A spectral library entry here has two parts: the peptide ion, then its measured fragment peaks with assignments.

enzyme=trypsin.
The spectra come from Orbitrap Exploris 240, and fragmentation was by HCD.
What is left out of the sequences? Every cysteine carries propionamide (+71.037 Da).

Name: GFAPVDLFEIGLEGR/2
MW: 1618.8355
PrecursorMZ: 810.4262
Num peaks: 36
159.092 41
169.098 21 internal AP
169.134 61 internal PV-CO
171.112 21 internal IG
175.119 44 y1
177.103 47 a2
187.144 25
197.129 35 internal PV
200.139 33
201.123 36
204.133 18
205.096 46 b2
211.144 19
213.160 19
216.097 24
227.176 22
228.135 31
232.141 19 y2
233.165 28 internal LF-CO
244.165 22
261.161 20 internal LF
286.139 21
312.156 45 internal PVD
354.934 20
531.287 52 y5
567.312 32
568.301 25
644.370 56 y6
672.856 31 y12++
733.378 19
773.420 64 y7
920.489 73 y8
945.499 21
1033.567 44 y9
1148.595 100 y10
1344.712 77 y12
Confidence in the match: 0.99

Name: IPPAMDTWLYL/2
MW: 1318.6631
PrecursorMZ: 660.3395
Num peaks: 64
137.079 22
147.114 3
159.092 40 imm. W
175.119 7
177.113 3
183.149 13 a2
187.087 7
210.129 3
211.144 11 b2
235.109 3
249.160 20
261.159 3
266.150 11 internal PPA
272.176 3
277.156 8 y2-H2O
278.137 5
291.231 3
295.165 86 y2
295.208 4
331.888 3
369.197 3
373.186 10
397.189 17 internal PPAM
401.220 4 internal TWL
415.164 6 internal PAMD
432.768 3
443.227 4
456.723 3
510.272 6 b5
512.215 36 internal PPAMD
516.243 4 internal DTWL
595.258 10
613.269 11 internal PPAMDT
625.302 7 b6
630.291 4
647.284 5
693.555 3
702.291 5 internal PAMDTW
708.334 10 b7-H2O
726.350 25 b7
771.349 9
772.362 4
781.334 7
783.368 4
795.367 4
798.380 3
799.342 22
815.377 5
868.417 9
878.424 3
884.425 22
885.444 7
894.418 11 b8-H2O
896.451 10
912.189 4
912.426 100 b8
912.659 3
981.501 5
997.517 9 a9
1007.519 4
1008.502 4
1025.510 50 b9
1075.497 5
1188.575 5 b10
Confidence in the match: 0.99